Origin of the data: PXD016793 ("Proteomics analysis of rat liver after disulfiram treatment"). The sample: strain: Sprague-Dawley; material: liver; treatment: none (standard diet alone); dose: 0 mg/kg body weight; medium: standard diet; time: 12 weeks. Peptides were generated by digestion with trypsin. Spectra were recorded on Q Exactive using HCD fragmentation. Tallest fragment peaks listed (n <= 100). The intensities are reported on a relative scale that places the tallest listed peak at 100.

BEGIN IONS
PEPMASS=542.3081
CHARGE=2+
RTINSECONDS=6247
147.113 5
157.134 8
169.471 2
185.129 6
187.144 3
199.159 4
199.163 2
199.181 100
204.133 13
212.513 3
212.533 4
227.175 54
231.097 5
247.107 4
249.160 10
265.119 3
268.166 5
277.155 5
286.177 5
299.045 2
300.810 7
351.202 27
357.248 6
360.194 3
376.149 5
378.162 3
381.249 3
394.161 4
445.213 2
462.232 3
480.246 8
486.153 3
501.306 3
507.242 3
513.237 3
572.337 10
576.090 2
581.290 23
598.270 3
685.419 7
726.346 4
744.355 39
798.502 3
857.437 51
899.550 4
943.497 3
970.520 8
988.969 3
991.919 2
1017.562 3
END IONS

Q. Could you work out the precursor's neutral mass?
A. 1082.602 Da, the result of (m/z minus 1.00728) times 2.

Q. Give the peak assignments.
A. 147.113 -> y1, 204.133 -> y2, 351.202 -> y3, 480.246 -> y4, 581.290 -> y5, 744.355 -> y6, 857.437 -> y7, 970.520 -> y8, 227.175 -> b2, 462.232 -> y4-H2O, 726.346 -> y6-H2O, 199.181 -> a2, 231.097 -> TE internal, 247.107 -> YT-H2O internal, 249.160 -> IY-CO internal, 265.119 -> YT internal, 277.155 -> IY internal, 376.149 -> YTE-H2O internal, 378.162 -> TEF internal, 394.161 -> YTE internal, 507.242 -> IYTE internal

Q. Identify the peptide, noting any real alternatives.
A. LLIYTEFGK - confident
Likely interfering peptide: ALTLIAGSPLK/2 at m/z 542.34, with 185.129 -> b2, 286.177 -> b3, 357.248 -> y3, 572.337 -> y6, 685.419 -> y7, 798.502 -> y8, 899.550 -> y9